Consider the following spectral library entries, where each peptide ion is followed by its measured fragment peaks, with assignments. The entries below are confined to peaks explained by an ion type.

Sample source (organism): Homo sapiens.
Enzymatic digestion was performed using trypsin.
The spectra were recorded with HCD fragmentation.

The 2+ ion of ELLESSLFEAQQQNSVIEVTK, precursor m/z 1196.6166
> peak_mz = 129.103 h = 9 ann = y(1)-H2O
> peak_mz = 147.113 h = 15 ann = y(1)
> peak_mz = 215.140 h = 33 ann = a(2)
> peak_mz = 243.134 h = 100 ann = b(2)
> peak_mz = 248.160 h = 51 ann = y(2)
> peak_mz = 288.157 h = 7 ann = SSL internal
> peak_mz = 312.158 h = 14 ann = LES-H2O internal
> peak_mz = 330.166 h = 16 ann = LES internal
> peak_mz = 338.208 h = 43 ann = b(3)-H2O
> peak_mz = 347.227 h = 36 ann = y(3)
> peak_mz = 356.220 h = 25 ann = b(3)
> peak_mz = 467.251 h = 15 ann = b(4)-H2O
> peak_mz = 476.273 h = 51 ann = y(4)
> peak_mz = 485.260 h = 14 ann = b(4)
> peak_mz = 554.285 h = 8 ann = b(5)-H2O
> peak_mz = 589.358 h = 48 ann = y(5)
> peak_mz = 641.321 h = 11 ann = b(6)-H2O
> peak_mz = 659.334 h = 9 ann = b(6)
> peak_mz = 775.461 h = 16 ann = y(7)
> peak_mz = 889.506 h = 11 ann = y(8)
> peak_mz = 1017.554 h = 14 ann = y(9)
> peak_mz = 1145.622 h = 10 ann = y(10)
> peak_mz = 1344.713 h = 25 ann = y(12)
> peak_mz = 1473.747 h = 12 ann = y(13)
Reliability: 0.99

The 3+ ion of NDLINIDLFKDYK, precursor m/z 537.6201
> peak_mz = 120.081 h = 13 ann = Imm-F
> peak_mz = 129.102 h = 35 ann = y(1)-H2O
> peak_mz = 130.087 h = 12 ann = y(1)-NH3
> peak_mz = 136.076 h = 11 ann = Imm-Y
> peak_mz = 147.113 h = 19 ann = y(1)
> peak_mz = 199.181 h = 27 ann = LI-CO internal
> peak_mz = 200.140 h = 43 ann = IN-CO internal
> peak_mz = 201.123 h = 19 ann = DL-CO internal
> peak_mz = 202.082 h = 35 ann = a(2)
> peak_mz = 212.067 h = 10 ann = b(2)-H2O
> peak_mz = 213.051 h = 9 ann = b(2)-NH3
> peak_mz = 227.175 h = 5 ann = LI internal
> peak_mz = 228.134 h = 46 ann = IN internal
> peak_mz = 229.118 h = 15 ann = DL internal
> peak_mz = 230.077 h = 71 ann = b(2)
> peak_mz = 276.171 h = 5 ann = FK internal
> peak_mz = 292.164 h = 8 ann = y(2)-H2O
> peak_mz = 310.176 h = 100 ann = y(2)
> peak_mz = 325.150 h = 5 ann = b(3)-H2O
> peak_mz = 326.135 h = 14 ann = b(3)-NH3
> peak_mz = 341.219 h = 13 ann = LIN internal
> peak_mz = 342.202 h = 5 ann = DLI internal
> peak_mz = 343.161 h = 55 ann = b(3)
> peak_mz = 391.196 h = 9 ann = FKD internal
> peak_mz = 425.203 h = 15 ann = y(3)
> peak_mz = 456.245 h = 18 ann = b(4)
> peak_mz = 464.739 h = 8 ann = y(7)^2+
> peak_mz = 553.300 h = 19 ann = y(4)
> peak_mz = 578.308 h = 40 ann = y(9)^2+
> peak_mz = 634.845 h = 32 ann = y(10)^2+
> peak_mz = 635.348 h = 36 ann = y(10)^2+ isotope
> peak_mz = 691.392 h = 11 ann = y(11)^2+
> peak_mz = 700.364 h = 23 ann = y(5)
> peak_mz = 813.450 h = 22 ann = y(6)
> peak_mz = 910.466 h = 5 ann = y(7)-H2O
> peak_mz = 928.479 h = 69 ann = y(7)
> peak_mz = 1041.567 h = 26 ann = y(8)
> peak_mz = 1155.612 h = 31 ann = y(9)
Reliability: 0.99

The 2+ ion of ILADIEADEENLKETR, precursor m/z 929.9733
> peak_mz = 175.119 h = 28 ann = y(1)
> peak_mz = 187.071 h = 10 ann = AD internal
> peak_mz = 199.181 h = 99 ann = a(2)
> peak_mz = 215.139 h = 29 ann = IE-CO internal
> peak_mz = 227.176 h = 100 ann = b(2)
> peak_mz = 243.134 h = 10 ann = IE internal
> peak_mz = 244.093 h = 21 ann = EN internal
> peak_mz = 276.166 h = 47 ann = y(2)
> peak_mz = 298.213 h = 10 ann = b(3)
> peak_mz = 300.156 h = 65 ann = LAD internal
> peak_mz = 357.178 h = 37 ann = ENL internal
> peak_mz = 385.244 h = 27 ann = a(4)
> peak_mz = 405.211 h = 37 ann = y(3)
> peak_mz = 413.239 h = 58 ann = b(4)
> peak_mz = 533.305 h = 30 ann = y(4)
> peak_mz = 602.792 h = 7 ann = y(10)^2+
> peak_mz = 646.392 h = 10 ann = y(5)
> peak_mz = 658.314 h = 8 ann = y(11)-H2O^2+
> peak_mz = 760.430 h = 27 ann = y(6)
> peak_mz = 889.469 h = 37 ann = y(7)
> peak_mz = 1018.519 h = 55 ann = y(8)
> peak_mz = 1133.535 h = 50 ann = y(9)
> peak_mz = 1204.575 h = 72 ann = y(10)
> peak_mz = 1315.626 h = 11 ann = y(11)-H2O
> peak_mz = 1316.595 h = 8 ann = y(11)-NH3
> peak_mz = 1333.622 h = 83 ann = y(11)
> peak_mz = 1446.698 h = 23 ann = y(12)
> peak_mz = 1447.698 h = 24 ann = y(12) isotope
> peak_mz = 1561.732 h = 19 ann = y(13)
> peak_mz = 1632.757 h = 24 ann = y(14)
Reliability: 0.99